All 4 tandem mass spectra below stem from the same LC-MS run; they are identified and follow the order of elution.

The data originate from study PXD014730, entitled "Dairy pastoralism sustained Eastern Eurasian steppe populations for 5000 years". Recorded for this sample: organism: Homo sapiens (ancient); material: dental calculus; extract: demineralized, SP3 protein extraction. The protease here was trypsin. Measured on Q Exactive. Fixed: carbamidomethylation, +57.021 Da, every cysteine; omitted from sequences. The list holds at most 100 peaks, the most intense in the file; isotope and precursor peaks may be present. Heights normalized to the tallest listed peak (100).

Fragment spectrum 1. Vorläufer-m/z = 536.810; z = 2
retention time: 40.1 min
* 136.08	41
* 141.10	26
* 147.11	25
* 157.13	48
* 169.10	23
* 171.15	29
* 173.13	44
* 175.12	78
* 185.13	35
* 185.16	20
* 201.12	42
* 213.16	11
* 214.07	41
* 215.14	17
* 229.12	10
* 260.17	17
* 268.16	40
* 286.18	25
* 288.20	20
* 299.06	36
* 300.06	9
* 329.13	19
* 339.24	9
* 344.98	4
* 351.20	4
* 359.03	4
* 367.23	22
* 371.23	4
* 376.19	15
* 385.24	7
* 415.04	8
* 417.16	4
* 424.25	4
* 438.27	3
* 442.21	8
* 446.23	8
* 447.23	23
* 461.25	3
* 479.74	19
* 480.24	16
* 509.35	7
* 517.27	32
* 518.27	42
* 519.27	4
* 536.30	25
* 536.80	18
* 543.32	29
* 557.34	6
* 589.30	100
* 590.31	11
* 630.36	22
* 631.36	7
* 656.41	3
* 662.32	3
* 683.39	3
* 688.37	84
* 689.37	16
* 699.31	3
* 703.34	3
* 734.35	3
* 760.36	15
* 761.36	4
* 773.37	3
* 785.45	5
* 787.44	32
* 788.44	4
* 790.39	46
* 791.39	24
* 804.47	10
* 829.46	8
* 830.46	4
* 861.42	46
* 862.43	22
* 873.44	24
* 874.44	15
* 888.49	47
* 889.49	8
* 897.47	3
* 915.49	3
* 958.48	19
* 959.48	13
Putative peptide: AITVVAAASGGR (0.99)
Mods: none; Backbone bonds with an ion: 8 of 11
Ion assignments:
y1: 175.12
y4: 376.19
y5: 447.23
y6: 518.27
y7: 589.30
y8: 688.37
y9: 787.44
y10: 888.49
b2: 185.13
b3: 286.18
b4: 385.24
b3-H2O: 268.16
b4-H2O: 367.23
a2: 157.13
internal TV-CO: 173.13
internal TV: 201.12
internal IT: 215.14
internal TVVA: 371.23
y6 M+1: 519.27
y7 M+1: 590.31
y8 M+1: 689.37
y9 M+1: 788.44
y10 M+1: 889.49

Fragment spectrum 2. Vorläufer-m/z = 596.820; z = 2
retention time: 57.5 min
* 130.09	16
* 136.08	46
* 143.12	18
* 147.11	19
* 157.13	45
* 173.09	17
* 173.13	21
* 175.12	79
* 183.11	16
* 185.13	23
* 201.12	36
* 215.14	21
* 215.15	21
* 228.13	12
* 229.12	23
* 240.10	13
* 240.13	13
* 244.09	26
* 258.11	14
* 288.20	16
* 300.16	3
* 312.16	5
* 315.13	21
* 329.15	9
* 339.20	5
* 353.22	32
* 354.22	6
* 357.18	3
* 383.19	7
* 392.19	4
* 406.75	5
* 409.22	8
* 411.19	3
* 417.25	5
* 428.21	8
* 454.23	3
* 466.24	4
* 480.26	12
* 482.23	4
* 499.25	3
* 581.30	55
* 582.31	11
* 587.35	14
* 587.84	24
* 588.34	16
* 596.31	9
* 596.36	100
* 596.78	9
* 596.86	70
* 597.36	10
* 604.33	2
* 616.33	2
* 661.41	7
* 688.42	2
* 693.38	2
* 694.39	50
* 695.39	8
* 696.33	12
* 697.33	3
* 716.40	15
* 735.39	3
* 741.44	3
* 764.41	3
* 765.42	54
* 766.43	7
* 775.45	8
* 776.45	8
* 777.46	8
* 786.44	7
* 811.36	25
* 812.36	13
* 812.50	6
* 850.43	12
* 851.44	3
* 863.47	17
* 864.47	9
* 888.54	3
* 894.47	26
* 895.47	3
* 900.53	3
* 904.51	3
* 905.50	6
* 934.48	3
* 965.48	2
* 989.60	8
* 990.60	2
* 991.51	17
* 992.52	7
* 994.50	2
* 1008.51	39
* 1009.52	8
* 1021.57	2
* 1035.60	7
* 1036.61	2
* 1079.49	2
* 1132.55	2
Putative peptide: ALNEAITAFSR (0.99)
Mods: none; Backbone bonds with an ion: 8 of 10
Ion assignments:
y1: 175.12
y3: 409.22
y4: 480.26
y5: 581.30
y6: 694.39
y7: 765.42
y8: 894.47
y9: 1008.51
b2: 185.13
b4: 428.21
b5: 499.25
y3-NH3: 392.19
b4-NH3: 411.19
b5-NH3: 482.23
a2: 157.13
internal NEA: 315.13
internal LNE: 357.18
y5 M+1: 582.31
y6 M+1: 695.39
y7 M+1: 766.43
y8 M+1: 895.47
y9 M+1: 1009.52

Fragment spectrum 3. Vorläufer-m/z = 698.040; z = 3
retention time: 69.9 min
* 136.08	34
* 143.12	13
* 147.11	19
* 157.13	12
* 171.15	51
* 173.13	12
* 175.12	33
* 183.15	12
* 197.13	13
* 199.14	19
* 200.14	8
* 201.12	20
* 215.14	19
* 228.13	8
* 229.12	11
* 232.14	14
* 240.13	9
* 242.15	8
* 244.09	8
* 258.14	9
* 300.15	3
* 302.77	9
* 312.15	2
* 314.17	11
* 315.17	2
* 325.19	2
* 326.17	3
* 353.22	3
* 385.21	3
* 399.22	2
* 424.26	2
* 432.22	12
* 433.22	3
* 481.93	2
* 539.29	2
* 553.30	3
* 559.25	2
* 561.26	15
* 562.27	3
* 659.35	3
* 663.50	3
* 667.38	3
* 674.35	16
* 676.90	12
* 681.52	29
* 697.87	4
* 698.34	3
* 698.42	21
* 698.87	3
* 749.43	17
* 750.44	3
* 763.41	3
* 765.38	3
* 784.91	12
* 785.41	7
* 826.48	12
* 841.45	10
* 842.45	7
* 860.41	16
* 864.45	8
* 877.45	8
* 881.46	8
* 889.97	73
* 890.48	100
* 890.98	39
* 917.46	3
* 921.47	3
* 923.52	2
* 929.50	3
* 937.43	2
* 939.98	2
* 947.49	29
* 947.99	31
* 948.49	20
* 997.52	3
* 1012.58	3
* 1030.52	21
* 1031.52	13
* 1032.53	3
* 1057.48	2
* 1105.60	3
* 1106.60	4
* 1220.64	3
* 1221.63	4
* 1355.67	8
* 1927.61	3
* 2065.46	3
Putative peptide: VVDPLGRPIDGLGEIEAEGR (0.99)
Mods: none; Backbone bonds with an ion: 12 of 19
Ion assignments:
y1: 175.12
y2: 232.14
y4: 432.22
y5: 561.26
y6: 674.35
y8: 860.41
y10: 1030.52
y13: 1355.67
y15++: 784.91
y16++: 841.45
y17++: 889.97
y18++: 947.49
b2: 199.14
b3: 314.17
y17-NH3++: 881.46
a2: 171.15
internal ID-CO: 201.12
internal GLG: 228.13
internal ID: 229.12
internal LGE: 300.15
internal VDP: 312.15
internal DPL: 326.17
internal IDGL: 399.22
internal PLGR: 424.26
internal PIDGLG: 553.30
y4 M+1: 433.22
y5 M+1: 562.27
y15++ M+1: 785.41
y17++ M+1: 890.48
y17++ M+2: 890.98
y18++ M+1: 947.99
y18++ M+2: 948.49
y10 M+1: 1031.52
y10 M+2: 1032.53

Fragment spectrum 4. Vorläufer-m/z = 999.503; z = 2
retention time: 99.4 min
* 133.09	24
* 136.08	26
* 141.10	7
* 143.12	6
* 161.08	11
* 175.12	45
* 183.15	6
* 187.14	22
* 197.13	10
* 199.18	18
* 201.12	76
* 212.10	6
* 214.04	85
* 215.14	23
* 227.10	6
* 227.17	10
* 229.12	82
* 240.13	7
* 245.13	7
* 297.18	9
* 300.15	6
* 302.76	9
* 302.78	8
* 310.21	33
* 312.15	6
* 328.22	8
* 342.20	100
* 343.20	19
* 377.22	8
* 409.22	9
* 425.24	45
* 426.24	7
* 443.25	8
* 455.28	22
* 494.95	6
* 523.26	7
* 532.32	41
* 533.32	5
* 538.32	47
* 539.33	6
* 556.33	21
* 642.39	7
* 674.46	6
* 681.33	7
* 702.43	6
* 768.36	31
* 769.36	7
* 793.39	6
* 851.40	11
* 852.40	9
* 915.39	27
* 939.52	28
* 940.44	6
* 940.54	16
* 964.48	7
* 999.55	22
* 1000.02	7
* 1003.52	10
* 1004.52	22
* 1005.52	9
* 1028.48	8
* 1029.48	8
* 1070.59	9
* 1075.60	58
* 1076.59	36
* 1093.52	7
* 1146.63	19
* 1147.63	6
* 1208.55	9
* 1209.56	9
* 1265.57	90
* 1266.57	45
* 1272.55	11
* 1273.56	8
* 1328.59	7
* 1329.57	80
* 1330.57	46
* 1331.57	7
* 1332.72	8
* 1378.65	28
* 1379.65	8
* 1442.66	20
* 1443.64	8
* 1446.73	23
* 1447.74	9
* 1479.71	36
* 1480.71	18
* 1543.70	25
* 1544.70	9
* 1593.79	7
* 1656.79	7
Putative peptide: DILLTIGDEIM(+15.99)SSANSFR (0.99)
Mods: oxidation on M11; Backbone bonds with an ion: 13 of 17
Ion assignments:
y1: 175.12
y3: 409.22
y4: 523.26
y6: 681.33
y7: 768.36
y8: 915.39
y9: 1028.48
y11: 1272.55
y12: 1329.57
y13: 1442.66
y14: 1543.70
y15: 1656.79
b2: 229.12
b3: 342.20
b4: 455.28
b5: 556.33
y8-CH4SO: 851.40
y9-CH4SO: 964.48
y10-CH4SO: 1093.52
y11-CH4SO: 1208.55
y12-CH4SO: 1265.57
y13-CH4SO: 1378.65
y14-CH4SO: 1479.71
b5-H2O: 538.32
a2: 201.12
internal LT-CO: 187.14
internal LT-H2O: 197.13
internal IL-CO: 199.18
internal LT: 215.14
internal IL: 227.17
internal LLT-H2O: 310.21
internal LLT: 328.22
b3 M+1: 343.20
b5-H2O M+1: 539.33
y7 M+1: 769.36
y8-CH4SO M+1: 852.40
y9 M+1: 1029.48
y11-CH4SO M+1: 1209.56
y12-CH4SO M+1: 1266.57
y11 M+1: 1273.56
y12 M+1: 1330.57
y12 M+2: 1331.57
y13-CH4SO M+1: 1379.65
y14-CH4SO M+1: 1480.71
y14 M+1: 1544.70